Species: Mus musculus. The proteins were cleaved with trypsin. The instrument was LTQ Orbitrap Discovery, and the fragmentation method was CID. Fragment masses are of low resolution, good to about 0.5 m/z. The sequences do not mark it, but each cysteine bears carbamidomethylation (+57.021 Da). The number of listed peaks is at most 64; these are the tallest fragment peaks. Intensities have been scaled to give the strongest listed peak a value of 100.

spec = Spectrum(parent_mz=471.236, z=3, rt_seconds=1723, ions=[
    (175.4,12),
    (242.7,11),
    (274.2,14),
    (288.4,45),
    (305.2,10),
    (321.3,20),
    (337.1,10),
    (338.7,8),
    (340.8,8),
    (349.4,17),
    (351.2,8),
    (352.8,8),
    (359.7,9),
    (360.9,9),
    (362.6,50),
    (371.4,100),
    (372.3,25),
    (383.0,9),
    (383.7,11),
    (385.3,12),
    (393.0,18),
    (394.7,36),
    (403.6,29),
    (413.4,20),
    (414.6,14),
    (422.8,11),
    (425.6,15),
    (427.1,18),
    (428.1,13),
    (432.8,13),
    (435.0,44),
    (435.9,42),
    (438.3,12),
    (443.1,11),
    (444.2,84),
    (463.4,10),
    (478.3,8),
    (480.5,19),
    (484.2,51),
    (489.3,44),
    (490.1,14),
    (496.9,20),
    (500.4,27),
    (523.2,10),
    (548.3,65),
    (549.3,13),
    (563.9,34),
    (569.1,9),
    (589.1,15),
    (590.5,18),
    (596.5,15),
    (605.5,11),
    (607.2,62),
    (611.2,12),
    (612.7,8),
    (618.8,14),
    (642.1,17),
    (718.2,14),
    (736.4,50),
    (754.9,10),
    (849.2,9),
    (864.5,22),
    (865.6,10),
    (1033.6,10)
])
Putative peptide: M[+31.9898]GKEEEKLM[+15.9949]IR
Posterior probability: 85%
Runners-up: none
Elemental formula: C57H102N16O21S2
Monoisotopic mass: 1410.6847 Da
Share of listed intensity explained: 34%
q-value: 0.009
Measured neutral mass: 1410.686 Da
Residues the ladder does not order: M1-G2, I10-R11
Assigned peaks:
mz,ion
288.4,y2
435.0,y3
548.3,y4
338.7,y5 2+
403.6,y6 2+
596.5,y9 2+
349.4,b3
478.3,b4
607.2,b5
736.4,b6
864.5,b7
432.8,b7 2+
489.3,b8 2+
480.5,b8-H2O 2+
175.4,y1 or b3 2+
549.3,y4 13C
865.6,b7 13C